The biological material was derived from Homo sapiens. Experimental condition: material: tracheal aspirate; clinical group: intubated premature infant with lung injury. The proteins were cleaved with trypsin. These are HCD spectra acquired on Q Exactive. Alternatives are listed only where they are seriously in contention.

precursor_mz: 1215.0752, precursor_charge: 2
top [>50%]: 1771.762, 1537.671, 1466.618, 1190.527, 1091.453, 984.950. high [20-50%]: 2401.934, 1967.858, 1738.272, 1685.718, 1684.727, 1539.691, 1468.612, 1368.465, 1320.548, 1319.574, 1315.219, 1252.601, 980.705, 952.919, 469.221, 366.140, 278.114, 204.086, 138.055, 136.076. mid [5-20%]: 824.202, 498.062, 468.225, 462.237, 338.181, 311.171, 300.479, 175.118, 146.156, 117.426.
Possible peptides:
1. ALYNPVSFAFEVTQDFMMYR	confident, 99%
PTMs: none | Chemical formula: C113H161N25O31S2 | Share of listed intensity explained: 56% | Bonds covered: 11 of 19 | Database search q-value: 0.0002 | Protein: Pro-cathepsin H (CTSH, P09668) | Location: 244-263 | Protein's organism: Homo sapiens | Observed mass: 2428.136 Da
What each peak is: 136.08: imm(Y) | 175.12: y1 | 278.11: YN internal | 311.17: NPV internal | 338.18: y2 | 462.24: b4 | 469.22: y3 | 1091.45: y8 | 1190.53: y9 | 1319.57: y10 | 1466.62: y11 | 1537.67: y12 | 1684.73: y13 | 1685.72: y13+i | 1771.76: y14 | 1967.86: y16